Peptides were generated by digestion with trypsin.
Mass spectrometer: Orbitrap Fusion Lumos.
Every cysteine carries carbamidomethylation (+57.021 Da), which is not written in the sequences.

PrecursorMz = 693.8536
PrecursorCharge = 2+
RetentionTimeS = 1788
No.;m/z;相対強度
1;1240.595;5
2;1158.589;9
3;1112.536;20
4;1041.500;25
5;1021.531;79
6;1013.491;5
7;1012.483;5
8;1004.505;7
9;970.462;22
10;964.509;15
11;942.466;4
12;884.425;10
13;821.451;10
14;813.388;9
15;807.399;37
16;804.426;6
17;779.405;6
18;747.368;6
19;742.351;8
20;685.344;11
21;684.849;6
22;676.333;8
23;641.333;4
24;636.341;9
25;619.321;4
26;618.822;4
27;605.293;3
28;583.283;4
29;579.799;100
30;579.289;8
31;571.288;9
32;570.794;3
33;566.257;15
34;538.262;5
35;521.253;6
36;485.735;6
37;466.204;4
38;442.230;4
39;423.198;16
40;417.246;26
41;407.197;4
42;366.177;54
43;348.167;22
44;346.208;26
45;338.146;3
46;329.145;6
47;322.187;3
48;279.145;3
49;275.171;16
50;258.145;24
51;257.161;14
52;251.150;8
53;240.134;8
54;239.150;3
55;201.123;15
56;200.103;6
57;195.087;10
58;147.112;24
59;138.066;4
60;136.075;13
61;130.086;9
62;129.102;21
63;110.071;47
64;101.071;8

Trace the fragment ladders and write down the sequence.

Precursor (2+) at m/z 693.8536: neutral mass 1385.693 Da.

y series, read from the C-terminus, starting from water plus a proton (19.018):
y1 147.112: +128.094 = K
y2 275.171: +128.059 = Q
y3 346.208: +71.037 = A
y4 417.246: +71.038 = A
y 821.451: +404.205 = a stretch that the mass alone does not identify
y 964.509: +143.058 = E(+14.02)
y 1021.531: +57.022 = G
y 1158.589: +137.058 = H
Between the last y ion and the whole peptide (MH+): 228.11 = possibly D + L/I, or E + V, or M + P (order not shown)

b ions in order from the N-terminus, measured from a proton (1.007):
b 366.177: +365.170 = a stretch that the mass alone does not identify
b 423.198: +57.021 = G
b 566.257: +143.059 = E(+14.02)
b 807.399: +241.142 = possibly L/I + Q (order not shown)
b 970.462: +163.063 = Y
b 1041.500: +71.038 = A
b 1112.536: +71.036 = A
b 1240.595: +128.059 = Q
Remainder from the last b ion to MH+ minus water: 128.09 = K

These steps get as far as <gap 228.11>HGE[Methyl]<gap 241.142>YAAQK, leaving the gaps open.

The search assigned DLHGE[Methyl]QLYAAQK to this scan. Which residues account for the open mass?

228.11: DL, 228.111 by calculation
241.142: QL, 241.143 by calculation
Total: 1385.694 Da calculated, 1385.693 Da from the precursor.

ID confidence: probable
Peak annotations: 579.799 y10²⁺; 1021.531 y9; 366.177 b3; 110.071 immonium H; 807.399 b7; 346.208 y3; 417.246 y4; 1041.500 b9; 258.145 y2-NH3; 147.112 y1; 970.462 b8; 348.167 b3-H2O; 129.102 y1-H2O; 1112.536 b10; 275.171 y2; 423.198 b4; 201.123 a2; 566.257 b5; 964.509 y8; 257.161 y2-H2O; 136.075 immonium Y; 685.344 precursor-NH3²⁺; 821.451 y7; 195.087 internal-HG; 636.341 y11²⁺; 1158.589 y10; 571.288 y10-NH3²⁺; 130.086 y1-NH3; 101.071 immonium Q; 251.150 internal-LH; 1004.505 y9-NH3; 779.405 a7; 485.735 b8²⁺; 684.849 precursor-H2O²⁺; 329.145 internal-GE[Methyl]Q; 200.103 internal-AQ; 521.253 b9²⁺; 804.426 y7-NH3; 1240.595 b11; 538.262 a5; 942.466 a8; 442.230 internal-GE[Methyl]QL; 466.204 internal-HGE[Methyl]Q; 338.146 internal-HGE[Methyl]; 570.794 y10-H2O²⁺